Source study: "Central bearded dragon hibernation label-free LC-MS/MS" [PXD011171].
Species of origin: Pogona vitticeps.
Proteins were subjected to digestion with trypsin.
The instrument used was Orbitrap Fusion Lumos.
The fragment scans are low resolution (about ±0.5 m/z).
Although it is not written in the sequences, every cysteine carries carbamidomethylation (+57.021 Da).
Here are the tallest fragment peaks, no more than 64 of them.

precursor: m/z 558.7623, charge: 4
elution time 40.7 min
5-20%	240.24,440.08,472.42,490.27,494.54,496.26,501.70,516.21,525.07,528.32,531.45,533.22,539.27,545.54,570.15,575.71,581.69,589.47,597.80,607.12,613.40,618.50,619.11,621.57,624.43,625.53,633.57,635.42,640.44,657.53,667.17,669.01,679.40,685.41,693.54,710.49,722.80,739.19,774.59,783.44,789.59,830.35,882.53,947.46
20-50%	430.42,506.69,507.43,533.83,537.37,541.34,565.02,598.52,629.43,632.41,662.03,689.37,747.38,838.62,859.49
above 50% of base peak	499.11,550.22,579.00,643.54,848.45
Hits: {"KAVSMHEVNCEVTDSDPVSK": "firm"}
Elemental formula: C91H150N26O35S2 | Error: +0.1 ppm | Matched intensity: 34% | Organism: Pogona vitticeps | Measured neutral mass: 2231.020 Da | Order not fixed by the main ion series: K1-E7, S15-D16, P17-K20
Assignments: 430.42 y4 | 499.11 b9++ | 528.32 y5-NH3 | 579.00 b10++ | 619.11 y11++ | 632.41 y6 | 633.57 y6 M+1 | 643.54 b11++ | 747.38 y7 | 783.44 b7 | 848.45 y8 | 882.53 b8 | 947.46 y9